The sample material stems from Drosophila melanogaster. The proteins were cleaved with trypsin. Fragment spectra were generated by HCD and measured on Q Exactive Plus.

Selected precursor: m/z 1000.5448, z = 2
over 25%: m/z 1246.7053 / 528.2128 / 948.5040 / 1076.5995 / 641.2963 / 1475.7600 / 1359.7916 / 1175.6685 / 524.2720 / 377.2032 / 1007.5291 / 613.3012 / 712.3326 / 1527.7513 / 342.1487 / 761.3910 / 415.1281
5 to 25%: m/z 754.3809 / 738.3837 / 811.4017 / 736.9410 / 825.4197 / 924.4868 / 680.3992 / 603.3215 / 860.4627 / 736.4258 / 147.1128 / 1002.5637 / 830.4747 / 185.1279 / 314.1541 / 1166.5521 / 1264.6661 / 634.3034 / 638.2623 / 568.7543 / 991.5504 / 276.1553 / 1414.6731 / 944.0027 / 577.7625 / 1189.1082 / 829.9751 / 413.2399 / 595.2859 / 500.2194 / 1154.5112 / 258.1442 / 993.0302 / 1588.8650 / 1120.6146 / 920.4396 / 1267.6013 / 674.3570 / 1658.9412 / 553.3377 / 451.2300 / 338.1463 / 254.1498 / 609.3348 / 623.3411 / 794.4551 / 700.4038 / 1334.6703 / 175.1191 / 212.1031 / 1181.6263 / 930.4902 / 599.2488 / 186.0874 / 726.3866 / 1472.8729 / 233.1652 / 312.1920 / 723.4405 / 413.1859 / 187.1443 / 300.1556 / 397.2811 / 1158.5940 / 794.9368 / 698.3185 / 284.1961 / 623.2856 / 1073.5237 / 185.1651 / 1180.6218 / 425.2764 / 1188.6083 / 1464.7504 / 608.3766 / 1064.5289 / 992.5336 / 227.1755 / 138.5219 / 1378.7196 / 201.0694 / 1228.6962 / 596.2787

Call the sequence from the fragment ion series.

In neutral form, the 2+ precursor at m/z 1000.5448 has a mass of 1999.075 Da.

y ladder, read from the C-terminal end, beginning with water plus a proton (19.018):
y1 147.1128: +128.0950 = K
y2 276.1553: +129.0425 = E
y3 377.2032: +101.0479 = T
y4 524.2720: +147.0688 = F
y5 623.3411: +99.0691 = V
y6 736.4258: +113.0847 = L/I
y8 948.5040: +212.0782 = a gap that fits D + P (order open)
y9 1076.5995: +128.0955 = K
y10 1175.6685: +99.0690 = V
y11 1246.7053: +71.0368 = A
y12 1359.7916: +113.0863 = L/I
y13 1472.8729: +113.0813 = L/I
y 1658.9412: +186.0683 = a gap that fits W, or A + D, or E + G (order open)
From the end of the y ladder to the whole peptide (MH+): 341.14 = a gap that fits C(+125.05) + L/I (order open)

Stepping through the b ions from the N-terminus, beginning from a proton (1.007):
b2 342.1487: +341.1414 = a gap that fits C(+125.05) + L/I (order open)
b3 413.1859: +71.0372 = A
b4 528.2128: +115.0269 = D
b5 641.2963: +113.0835 = L/I
b6 754.3809: +113.0846 = L/I
b7 825.4197: +71.0388 = A
b8 924.4868: +99.0671 = V
b 1264.6661: +340.1793 = a gap, not read here

What the steps support is <341.1414>ADLLAVK<212.0782>LVFTEK; they leave the rest open. L is written for L/I.

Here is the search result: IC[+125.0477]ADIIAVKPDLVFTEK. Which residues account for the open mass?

- IC[+125.0477]: calculated 341.141, observed 341.1414
- PD: calculated 212.080, observed 212.0782
The peptide's calculated mass is 1999.070 Da.

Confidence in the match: confident, 99%
Fragment assignments:
147.1128 → y1
276.1553 → y2
377.2032 → y3
524.2720 → y4
623.3411 → y5
736.4258 → y6
948.5040 → y8
1076.5995 → y9
1175.6685 → y10
1246.7053 → y11
1359.7916 → y12
680.3992 → y12^2+
1472.8729 → y13
736.9410 → y13^2+
794.4551 → y14^2+
1658.9412 → y15
829.9751 → y15^2+
944.0027 → y16^2+
342.1487 → b2
413.1859 → b3
528.2128 → b4
641.2963 → b5
754.3809 → b6
825.4197 → b7
924.4868 → b8
1264.6661 → b11
258.1442 → y2-18
930.4902 → y8-18
1228.6962 → y11-18
623.2856 → b5-18
314.1541 → a2
500.2194 → a4
613.3012 → a5
726.3866 → a6
185.1279 → int. IA
227.1755 → int. II
284.1961 → int. IAV
300.1556 → int. ADI
397.2811 → int. IIAV
413.2399 → int. ADII
415.1281 → int. C[+125.0477]AD
830.4747 → y15^2+ 13C